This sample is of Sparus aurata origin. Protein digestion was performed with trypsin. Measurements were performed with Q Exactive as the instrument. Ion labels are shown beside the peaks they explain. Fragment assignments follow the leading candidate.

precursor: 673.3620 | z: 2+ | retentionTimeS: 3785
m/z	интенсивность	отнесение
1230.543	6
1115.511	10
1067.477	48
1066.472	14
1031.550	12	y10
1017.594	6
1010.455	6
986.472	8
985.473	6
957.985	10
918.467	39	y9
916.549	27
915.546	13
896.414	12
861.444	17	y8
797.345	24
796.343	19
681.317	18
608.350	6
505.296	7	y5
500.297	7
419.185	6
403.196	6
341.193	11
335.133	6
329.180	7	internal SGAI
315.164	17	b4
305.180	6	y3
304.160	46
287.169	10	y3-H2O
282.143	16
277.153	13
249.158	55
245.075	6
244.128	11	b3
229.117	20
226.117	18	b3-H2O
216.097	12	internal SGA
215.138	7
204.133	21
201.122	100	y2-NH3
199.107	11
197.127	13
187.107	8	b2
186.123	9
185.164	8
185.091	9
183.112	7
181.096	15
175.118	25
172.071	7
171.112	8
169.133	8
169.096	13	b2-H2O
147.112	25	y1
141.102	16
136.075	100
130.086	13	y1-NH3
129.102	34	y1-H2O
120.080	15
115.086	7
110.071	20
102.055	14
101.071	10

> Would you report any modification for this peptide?
Yes. Present: carbamidomethylation on C8.

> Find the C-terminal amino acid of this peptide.
Lysine, K.

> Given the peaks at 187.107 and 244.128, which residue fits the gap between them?
Gap 57.021: glycine (G), residue mass 57.021.

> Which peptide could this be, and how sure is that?
VSGAIGPC[Carbamidomethyl]VSLSAK
ID confidence: confident, 99%

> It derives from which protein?
Protein transport protein SEC23 (sec23a, A0A671YHF0), residues 415 to 428.

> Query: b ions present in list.
b2, b3 and b4.

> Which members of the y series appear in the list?
y1, y3, y5, y8, y9 and y10.

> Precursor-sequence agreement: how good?
The m/z should be 673.3608 in theory, so the error is +1.7 ppm.